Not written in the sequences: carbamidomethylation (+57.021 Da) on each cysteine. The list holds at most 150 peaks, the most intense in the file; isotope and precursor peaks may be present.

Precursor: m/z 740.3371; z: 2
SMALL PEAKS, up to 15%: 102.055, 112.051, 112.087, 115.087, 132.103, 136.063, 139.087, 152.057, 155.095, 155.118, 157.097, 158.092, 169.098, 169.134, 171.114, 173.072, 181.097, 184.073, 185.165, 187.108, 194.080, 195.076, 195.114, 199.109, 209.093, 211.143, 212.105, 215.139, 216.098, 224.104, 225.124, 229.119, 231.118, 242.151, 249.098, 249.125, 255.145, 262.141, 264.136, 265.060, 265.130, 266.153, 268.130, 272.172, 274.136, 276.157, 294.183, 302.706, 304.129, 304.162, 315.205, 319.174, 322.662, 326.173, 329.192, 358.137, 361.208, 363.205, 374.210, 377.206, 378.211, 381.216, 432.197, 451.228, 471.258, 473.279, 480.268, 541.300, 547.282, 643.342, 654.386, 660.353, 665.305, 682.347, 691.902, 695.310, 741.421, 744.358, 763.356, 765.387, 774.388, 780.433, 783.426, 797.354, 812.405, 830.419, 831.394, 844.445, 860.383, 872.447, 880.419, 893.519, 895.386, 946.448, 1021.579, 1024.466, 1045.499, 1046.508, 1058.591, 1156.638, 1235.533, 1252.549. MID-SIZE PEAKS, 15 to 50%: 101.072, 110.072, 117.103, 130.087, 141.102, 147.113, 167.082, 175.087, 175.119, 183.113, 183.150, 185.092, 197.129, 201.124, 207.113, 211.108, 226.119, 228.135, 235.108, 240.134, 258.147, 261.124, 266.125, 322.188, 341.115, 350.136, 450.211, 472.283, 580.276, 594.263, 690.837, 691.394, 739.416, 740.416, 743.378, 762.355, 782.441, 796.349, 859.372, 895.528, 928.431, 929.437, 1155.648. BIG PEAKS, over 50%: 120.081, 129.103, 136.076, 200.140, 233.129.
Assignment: NINNEVTDEEFR (90%)
Modified residues: none
Intensity explained: 18%
Bond coverage: 7 of 11
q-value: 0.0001
From protein: Polyadenylate-binding protein, cytoplasmic and nuclear (pabp-1, Q7S6N6)
Position in protein: 247-258
Stretches of unproven order: N1-I2, E5-V6, T7-D8
What each peak is: {"102.06": "imm(E)", "112.09": "imm(R-NH3)", "120.08": "imm(F)", "158.09": "y1-NH3+", "175.12": "y1+", "200.14": "a2+", "211.11": "b2-NH3+", "228.14": "b2+", "322.19": "y2+", "451.23": "y3+", "580.28": "y4+", "796.35": "y6+", "797.35": "y6+ isotope", "1024.47": "y8+", "1252.55": "y10+"}

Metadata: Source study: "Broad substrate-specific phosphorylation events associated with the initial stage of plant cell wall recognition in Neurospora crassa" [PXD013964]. Sampled organism(s): Neurospora crassa. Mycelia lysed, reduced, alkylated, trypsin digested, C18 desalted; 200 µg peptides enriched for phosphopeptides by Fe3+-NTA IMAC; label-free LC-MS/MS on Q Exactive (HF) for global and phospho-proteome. Protein cleavage by trypsin.